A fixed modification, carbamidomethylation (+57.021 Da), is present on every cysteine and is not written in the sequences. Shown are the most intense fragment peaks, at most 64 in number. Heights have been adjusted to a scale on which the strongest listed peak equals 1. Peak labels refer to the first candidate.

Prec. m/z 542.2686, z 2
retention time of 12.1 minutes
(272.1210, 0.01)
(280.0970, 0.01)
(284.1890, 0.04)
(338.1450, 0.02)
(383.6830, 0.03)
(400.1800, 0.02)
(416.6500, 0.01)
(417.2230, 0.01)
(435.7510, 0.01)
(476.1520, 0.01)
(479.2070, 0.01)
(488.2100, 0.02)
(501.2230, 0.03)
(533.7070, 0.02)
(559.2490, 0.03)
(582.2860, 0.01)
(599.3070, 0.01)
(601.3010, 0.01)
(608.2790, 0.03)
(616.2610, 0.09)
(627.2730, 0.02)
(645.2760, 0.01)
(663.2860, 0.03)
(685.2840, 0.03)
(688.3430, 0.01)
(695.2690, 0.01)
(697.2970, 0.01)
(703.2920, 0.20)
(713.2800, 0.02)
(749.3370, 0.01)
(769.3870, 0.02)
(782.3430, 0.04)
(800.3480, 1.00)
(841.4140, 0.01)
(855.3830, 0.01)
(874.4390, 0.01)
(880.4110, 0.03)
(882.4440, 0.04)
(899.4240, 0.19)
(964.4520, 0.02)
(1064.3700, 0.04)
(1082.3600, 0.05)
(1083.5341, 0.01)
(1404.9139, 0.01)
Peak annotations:
m/z 488.2100: y5
m/z 559.2490: y6 +A
m/z 616.2610: y7 +G
m/z 703.2920: y8 +S
m/z 800.3480: y9 +P
m/z 899.4240: y10 +V
m/z 685.2840: y8-H2O
m/z 782.3430: y9-H2O
m/z 1083.5341: precursor
m/z 400.1800: int PSGAS
Assignment: AIVPSGASTGSH (0.99)
PTMs: none | Chemical formula: C45H74N14O17 | Theoretical neutral mass: 1082.5356 Da | Cleavages seen: 6 of 11 | Source protein: Enolase (PDIGIT_LOCUS14994, A0A9W4XRQ3) | Protein's organism: Periconia digitata | Specificity: one end was not made by the enzyme | Stretches of unproven order: A1-I2, S8-H12

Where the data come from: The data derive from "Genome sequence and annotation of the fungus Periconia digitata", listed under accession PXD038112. Derived from Periconia digitata. The sample: strain: Y3 (CNCM I-4278); material: mycelium. The protein sample was treated with trypsin for digestion. Instrument = timsTOF Pro.